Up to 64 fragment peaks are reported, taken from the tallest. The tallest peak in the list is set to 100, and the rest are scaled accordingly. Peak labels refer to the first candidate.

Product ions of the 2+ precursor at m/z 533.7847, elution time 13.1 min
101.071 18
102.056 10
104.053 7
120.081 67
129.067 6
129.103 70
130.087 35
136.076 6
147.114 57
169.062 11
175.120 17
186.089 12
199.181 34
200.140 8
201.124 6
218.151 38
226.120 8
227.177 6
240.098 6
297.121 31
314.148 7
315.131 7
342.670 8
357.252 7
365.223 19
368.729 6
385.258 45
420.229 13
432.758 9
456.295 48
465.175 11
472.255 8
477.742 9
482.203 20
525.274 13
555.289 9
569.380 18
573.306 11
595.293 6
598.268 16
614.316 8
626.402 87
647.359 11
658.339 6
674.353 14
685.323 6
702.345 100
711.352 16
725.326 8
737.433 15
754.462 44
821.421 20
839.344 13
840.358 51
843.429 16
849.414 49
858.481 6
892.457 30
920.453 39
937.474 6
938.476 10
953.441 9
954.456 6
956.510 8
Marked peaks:
y1 +K	147.114
y2 +A	218.151
y3 +F	365.223
b4	472.255
b5 +T	573.306
b6 +E	702.345
b7 +F	849.414
b8 +A	920.453
y1-H2O	129.103
y1-NH3	130.087
y2-H2O	200.140
y2-NH3	201.124
b5-H2O	555.289
b6-NH3	685.323
b6-H2O++	342.670
a6	674.353
a7	821.421
a8	892.457
precursor-NH3++	525.274
immonium E	102.056
immonium F	120.081
Leading candidate: RDSLTEFAK (confident)
Modifications: none
Elemental formula: C46H75N13O16
Calculated mass: 1065.5455 Da
Error: +8.8 ppm
Intensity explained: 47%
Measured neutral mass: 1065.555 Da

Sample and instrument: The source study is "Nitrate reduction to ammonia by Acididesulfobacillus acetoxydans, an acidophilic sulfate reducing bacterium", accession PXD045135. The sample derives from Acididesulfobacillus acetoxydans. Experimental condition: strain: DSM 29876; material: cells; medium: anoxic basal medium with glycerol and yeast extract; time: mid-exponential phase; treatment: nitrate as electron acceptor (20 mM nitrate). The peptides result from digestion with trypsin. The spectra come from Orbitrap Exploris 480, and fragmentation was by HCD.